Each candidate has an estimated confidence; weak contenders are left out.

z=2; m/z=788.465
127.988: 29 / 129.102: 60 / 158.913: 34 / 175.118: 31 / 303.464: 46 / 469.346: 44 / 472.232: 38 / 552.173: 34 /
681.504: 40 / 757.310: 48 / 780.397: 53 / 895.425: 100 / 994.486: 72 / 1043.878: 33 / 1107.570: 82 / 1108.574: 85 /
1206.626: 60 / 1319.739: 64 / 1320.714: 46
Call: KKLVLVDGNSLAYR, secure, 99%
Calculated monoisotopic mass: 1574.9144 Da
Organism: Bacillus atrophaeus
Neutral mass: 1574.915 Da
Residues the ladder does not order: G8-Y13
Interpreted peaks: {"y8": 895.425, "y10 iso1": 1108.574, "y10": 1107.570, "y9": 994.486, "y12": 1319.739, "y11": 1206.626, "y7": 780.397, "b4": 469.346, "b6": 681.504, "y1": 175.118}

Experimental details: Sample species: Bacillus atrophaeus ATCC 9372. Sample conditions: strain: ATCC 9372; material: spores; extract: SDS-PAGE single band, trypsin digest. Protease: trypsin. Data were collected on Q Exactive HF.